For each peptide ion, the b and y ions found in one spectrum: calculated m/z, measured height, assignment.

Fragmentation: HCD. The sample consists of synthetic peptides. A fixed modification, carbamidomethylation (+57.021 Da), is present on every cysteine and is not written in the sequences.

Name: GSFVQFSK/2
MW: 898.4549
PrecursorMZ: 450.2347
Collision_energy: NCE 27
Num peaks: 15
145.0608 16 b2
147.1128 8 y1
234.1448 16 y2
255.1396 1 y4^2
292.1292 9 b3
304.6738 2 y5^2
378.2080 24 y6^2
381.2133 30 y3
391.1976 3 b4
421.7240 2 y7^2
509.2718 75 y4
519.2562 1 b5
608.3402 100 y5
666.3246 1 b6
755.4086 58 y6

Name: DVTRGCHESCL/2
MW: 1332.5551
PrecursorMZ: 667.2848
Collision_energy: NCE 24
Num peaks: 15
292.1326 22 y2
379.1646 23 y3
472.2514 4 b4
478.2061 23 b8^2
508.2072 10 y4
521.7222 30 b9^2
560.2371 12 y9^2
601.7375 100 b10^2
609.7714 21 y10^2
645.2661 14 y5
689.3035 10 b6
826.3624 22 b7
862.3182 4 y7
955.4050 34 b8
1042.4370 16 b9

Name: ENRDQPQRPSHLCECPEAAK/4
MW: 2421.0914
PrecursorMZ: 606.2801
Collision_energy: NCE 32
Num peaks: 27
147.1128 28 y1
218.1499 15 y2
258.1448 4 y5^2
289.1870 15 y3
449.2167 15 b11^3
482.6968 10 y8^2
486.9114 8 b12^3
512.7496 6 b8^2
539.2388 11 y9^2
540.2549 15 b13^3
583.2692 22 b14^3
593.9470 4 y15^3
604.7920 19 b10^2
636.6127 51 b15^3
643.2794 5 b5
673.3214 100 b11^2
675.3130 19 y6
711.9778 23 b17^3
729.8635 31 b12^2
735.6569 8 b18^3
759.3359 4 b19^3
804.3557 22 y7
809.8788 6 b13^2
874.4001 16 b14^2
890.4169 4 y15^2
954.4154 25 b15^2
964.3863 36 y8

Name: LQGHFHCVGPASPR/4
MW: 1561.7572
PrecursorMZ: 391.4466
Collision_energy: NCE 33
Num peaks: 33
136.5895 8 y2^2
175.1190 63 y1
180.1055 3 y3^2
218.6188 1 b4^2
242.1499 19 b2
264.1505 19 y5^2
272.1717 84 y2
292.6612 1 y6^2
294.1343 3 b7^3
299.1714 3 b3
327.1571 3 b8^3
327.4959 1 y9^3
346.1642 2 b9^3
359.2037 87 y3
360.6824 16 b6^2
422.2050 1 y11^3
430.2408 100 y4
436.2303 4 b4
440.6978 58 b7^2
490.2320 8 b8^2
490.7402 5 y9^2
518.7427 42 b9^2
527.2936 44 y5
583.2987 5 b5
584.3151 25 y6
661.3146 1 y12^2
683.3835 3 y7
720.3576 17 b6
843.4141 2 y8
880.3882 3 b7
979.4567 1 b8
980.4731 1 y9
1036.4781 3 b9